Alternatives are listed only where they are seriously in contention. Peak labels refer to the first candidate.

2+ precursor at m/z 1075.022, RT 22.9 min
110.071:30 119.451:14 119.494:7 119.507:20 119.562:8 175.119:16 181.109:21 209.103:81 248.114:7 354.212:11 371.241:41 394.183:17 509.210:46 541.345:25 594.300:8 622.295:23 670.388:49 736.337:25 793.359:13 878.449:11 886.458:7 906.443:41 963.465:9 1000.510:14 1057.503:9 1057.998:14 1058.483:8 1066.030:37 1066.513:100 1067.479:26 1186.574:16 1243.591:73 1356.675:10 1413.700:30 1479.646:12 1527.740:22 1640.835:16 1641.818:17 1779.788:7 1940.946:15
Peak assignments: y1 at 175.12, y3 at 371.24, y5 at 541.35, y6 at 670.39, y8 at 886.46, y9 at 1000.51, y11 at 1186.57, y12 at 1243.59, y13 at 1356.68, y14 at 1413.70, y15 at 1527.74, y16 at 1640.84, y19 at 1940.95, b2 at 209.10, b4 at 394.18, b5 at 509.21, b6 at 622.30, b7 at 736.34, b8 at 793.36, b9 at 906.44, b10 at 963.47, b15 at 1479.65, y3-NH3 at 354.21, b3-H2O at 248.11, a2 at 181.11, a6 at 594.30, a9 at 878.45, precursor-NH3++ at 1066.51, H immonium at 110.07
Leading candidate: HAGQDLNGIGGENTDEGLPVR (99%)
Elemental formula: C88H141N29O34
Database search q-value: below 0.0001
Organism: Akkermansia muciniphila
Precursor neutral mass: 2148.029 Da
Residues the ladder does not order: H1-A2, G3-Q4, G11-E12, T14-D15, G17-L18, P19-V20

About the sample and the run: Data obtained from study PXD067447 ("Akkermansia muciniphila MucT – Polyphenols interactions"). Source organism: Akkermansia muciniphila ATCC BAA-835. Experimental condition: strain: MucT (ATCC BAA-835); material: cells; medium: basal medium; treatment: vehicle control; time: 21 h. Digested with trypsin. Fragmentation by HCD; spectra measured on Orbitrap Exploris 480.